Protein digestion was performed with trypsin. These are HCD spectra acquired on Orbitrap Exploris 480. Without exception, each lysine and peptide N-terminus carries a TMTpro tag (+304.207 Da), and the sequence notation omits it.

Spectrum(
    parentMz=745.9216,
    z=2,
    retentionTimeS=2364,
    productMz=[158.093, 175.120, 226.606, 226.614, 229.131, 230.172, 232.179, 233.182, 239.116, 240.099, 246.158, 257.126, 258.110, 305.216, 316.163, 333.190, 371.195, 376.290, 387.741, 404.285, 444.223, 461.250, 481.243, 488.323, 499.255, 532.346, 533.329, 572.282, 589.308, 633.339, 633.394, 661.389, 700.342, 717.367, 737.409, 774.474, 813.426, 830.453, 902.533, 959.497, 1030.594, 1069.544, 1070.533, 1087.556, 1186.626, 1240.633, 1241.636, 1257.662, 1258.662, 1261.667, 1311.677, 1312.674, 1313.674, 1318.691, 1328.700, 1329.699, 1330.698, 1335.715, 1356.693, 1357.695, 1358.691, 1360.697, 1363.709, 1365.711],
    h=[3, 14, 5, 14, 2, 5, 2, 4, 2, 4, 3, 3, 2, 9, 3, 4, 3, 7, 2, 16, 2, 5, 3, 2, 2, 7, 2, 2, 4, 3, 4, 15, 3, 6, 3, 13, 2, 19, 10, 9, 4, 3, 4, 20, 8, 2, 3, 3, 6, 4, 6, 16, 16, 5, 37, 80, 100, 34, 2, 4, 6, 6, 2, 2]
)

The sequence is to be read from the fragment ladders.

The precursor at m/z 745.9216 with charge 2+ has a neutral mass of 1489.829 Da.

Beginning at water plus a proton (19.018), read the y ions from the C-terminus:
y1 175.120: +156.102 = R
y2 246.158: +71.038 = A
y3 333.190: +87.032 = S
y4 461.250: +128.060 = Q
y5 589.308: +128.058 = Q
y6 717.367: +128.059 = Q
y7 830.453: +113.086 = L/I
y8 959.497: +129.044 = E
y9 1087.556: +128.059 = Q
MH+ exceeds the last y ion by 403.28, corresponding to V with the terminal +304.21

The b ladder begins at 1.007 (a proton) and is read from the N-terminus:
b1 404.285: +403.278 = V with the terminal +304.21
b2 532.346: +128.061 = Q
b3 661.389: +129.043 = E
b4 774.474: +113.085 = L/I
b5 902.533: +128.059 = Q
b6 1030.594: +128.061 = Q

The peptide VQELQQQSAR is the match, with a theoretical mass of 1489.817 Da. Telling L from I takes more than these masses.

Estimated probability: 99%
Ion assignments: y1-NH3 = 158.093; y1 = 175.120; y2-NH3 = 229.131; y2 = 246.158; intact tag = 305.216; y3-NH3 = 316.163; y3 = 333.190; internal-QEL = 371.195; a1 = 376.290; b1 = 404.285; y4-NH3 = 444.223; y4 = 461.250; internal-QELQ = 499.255; b2 = 532.346; y5-NH3 = 572.282; y5 = 589.308; a3 = 633.394; b3 = 661.389; y6-NH3 = 700.342; y6 = 717.367; prec-NH3^2+ = 737.409; b4 = 774.474; y7-NH3 = 813.426; y7 = 830.453; b5 = 902.533; y8 = 959.497; b6 = 1030.594; y9-H2O = 1069.544; y9-NH3 = 1070.533; y9 = 1087.556